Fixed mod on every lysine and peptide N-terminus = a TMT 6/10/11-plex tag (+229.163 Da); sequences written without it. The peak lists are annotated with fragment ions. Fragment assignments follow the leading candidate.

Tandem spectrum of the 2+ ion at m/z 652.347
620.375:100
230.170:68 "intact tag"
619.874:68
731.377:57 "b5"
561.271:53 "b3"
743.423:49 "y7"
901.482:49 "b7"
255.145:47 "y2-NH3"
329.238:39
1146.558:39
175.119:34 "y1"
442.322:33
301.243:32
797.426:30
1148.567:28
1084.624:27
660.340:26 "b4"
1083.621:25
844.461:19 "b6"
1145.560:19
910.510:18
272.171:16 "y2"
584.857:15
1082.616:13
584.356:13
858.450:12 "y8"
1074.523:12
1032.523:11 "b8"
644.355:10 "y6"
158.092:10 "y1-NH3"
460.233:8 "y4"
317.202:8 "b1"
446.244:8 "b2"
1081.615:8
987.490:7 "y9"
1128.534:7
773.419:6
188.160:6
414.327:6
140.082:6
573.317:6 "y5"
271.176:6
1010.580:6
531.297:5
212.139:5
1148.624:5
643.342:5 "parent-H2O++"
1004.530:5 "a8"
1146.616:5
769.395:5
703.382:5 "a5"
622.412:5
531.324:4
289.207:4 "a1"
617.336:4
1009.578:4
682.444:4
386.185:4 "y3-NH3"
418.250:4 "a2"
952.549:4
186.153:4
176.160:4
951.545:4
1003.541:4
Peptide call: SEDVAIGMPR (very strong, 99%)
Formula: C52[13C]4H95N14[15N]O18S
Calculated mass: 1302.6805 Da
Backbone bonds with an ion: 9 of 9
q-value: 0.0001
From protein: Integrin alpha-PS2 (if, P12080)
Position in protein: 293-302
Neutral mass: 1302.679 Da

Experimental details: Material from Drosophila melanogaster was analysed. Sample details: run type: fraction series; strain: w1118; material: thorax (skeletal muscle), male; mixed conditions: age 1 week and 8 weeks; fraction: 6. Proteins were digested with trypsin. The peptide ions were fragmented by HCD; the mass spectrometer was Orbitrap Fusion.